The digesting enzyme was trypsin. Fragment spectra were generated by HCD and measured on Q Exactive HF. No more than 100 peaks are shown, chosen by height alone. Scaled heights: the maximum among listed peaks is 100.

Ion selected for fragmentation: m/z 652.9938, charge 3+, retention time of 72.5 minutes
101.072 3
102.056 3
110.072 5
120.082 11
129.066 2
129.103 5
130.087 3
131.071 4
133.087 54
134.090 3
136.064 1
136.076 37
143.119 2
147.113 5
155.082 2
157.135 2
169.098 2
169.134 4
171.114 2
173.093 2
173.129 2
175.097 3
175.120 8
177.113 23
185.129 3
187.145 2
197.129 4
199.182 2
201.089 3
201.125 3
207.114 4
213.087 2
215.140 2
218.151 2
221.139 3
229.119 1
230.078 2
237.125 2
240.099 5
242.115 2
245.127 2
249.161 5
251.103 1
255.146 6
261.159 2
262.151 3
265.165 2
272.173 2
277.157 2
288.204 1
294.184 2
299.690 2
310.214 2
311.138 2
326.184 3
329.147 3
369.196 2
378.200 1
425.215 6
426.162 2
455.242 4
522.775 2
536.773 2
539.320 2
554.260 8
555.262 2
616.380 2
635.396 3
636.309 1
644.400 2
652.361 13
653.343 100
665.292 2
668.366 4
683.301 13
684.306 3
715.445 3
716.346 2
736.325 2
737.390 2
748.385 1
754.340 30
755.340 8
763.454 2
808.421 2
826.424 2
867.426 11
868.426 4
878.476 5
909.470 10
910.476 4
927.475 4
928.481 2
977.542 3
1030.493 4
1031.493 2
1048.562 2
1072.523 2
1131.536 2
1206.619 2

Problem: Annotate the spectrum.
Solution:
y1 +R 175.120
y2 +S 262.151
y3 +Y 425.215
y4 +E 554.260
y5 +E 683.301
y6 +A 754.340
y7 +I 867.426
y8 +Y 1030.493
y9 +T 1131.536
b2 +PV 197.129
b3 +L 310.214
b5 +TQ 539.320
b6 +E 668.366
b8 +SA 826.424
b9 +T 927.475
y2-NH3 245.127
y5-H2O 665.292
y6-H2O 736.325
y11-H2O++ 636.309
b7-H2O 737.390
b8-H2O 808.421
b9-H2O 909.470
b10-H2O 1072.523
a2 169.134
imm. Q 101.072
imm. E 102.056
imm. Y 136.076
y4 M+1 555.262
y5 M+1 684.306
y6 M+1 755.340
y7 M+1 868.426
b9-H2O M+1 910.476
b9 M+1 928.481
y8 M+1 1031.493

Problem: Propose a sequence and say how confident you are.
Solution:
1. PVLTQESATYIAEEYSR, 0.99

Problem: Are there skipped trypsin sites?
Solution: No, none.

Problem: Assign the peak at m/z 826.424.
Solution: m/z 826.424: b8, the first 8 residues (PVLTQESA), charge 1+.

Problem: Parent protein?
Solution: DNA replication licensing factor MCM3 (MCM3, P25205), residues 580 to 596.